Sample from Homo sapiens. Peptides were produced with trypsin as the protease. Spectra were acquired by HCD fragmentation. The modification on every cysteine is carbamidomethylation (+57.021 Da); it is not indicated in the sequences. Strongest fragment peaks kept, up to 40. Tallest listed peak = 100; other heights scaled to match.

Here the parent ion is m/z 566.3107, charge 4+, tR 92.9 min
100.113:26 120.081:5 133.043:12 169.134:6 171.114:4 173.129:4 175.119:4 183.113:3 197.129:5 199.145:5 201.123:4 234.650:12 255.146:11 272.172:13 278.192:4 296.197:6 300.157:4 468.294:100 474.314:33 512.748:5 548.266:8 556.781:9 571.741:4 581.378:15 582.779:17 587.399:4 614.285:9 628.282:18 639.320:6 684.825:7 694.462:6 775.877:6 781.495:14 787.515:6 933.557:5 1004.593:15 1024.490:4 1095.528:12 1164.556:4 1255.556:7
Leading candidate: LGEIQHMSQACLLSLLPVPR, probability 0.99
Formula: C99H168N28O28S2
Matched intensity: 65%
Cleavages seen: 12 of 19
Source protein: Cip1-interacting zinc finger protein (CIZ1, Q9ULV3)
Position in protein: 621-640
Organism: Homo sapiens
Residues whose order the peaks leave open: L1-G2, I4-Q9, P17-V18
Annotated peaks: 175.119 y1; 272.172 y2; 468.294 y4; 234.650 y4++; 581.378 y5; 694.462 y6; 781.495 y7; 171.114 b2; 300.157 b3; 1024.490 b9; 512.748 b9++; 1095.528 b10; 548.266 b10++; 1255.556 b11; 628.282 b11++; 684.825 b12++; 255.146 y2-NH3; 775.877 b14-H2O++; 169.134 int(PV-CO); 173.129 int(LS-CO); 183.113 int(LS-H2O); 197.129 int(PV); 201.123 int(LS); 133.043 C(cam) immonium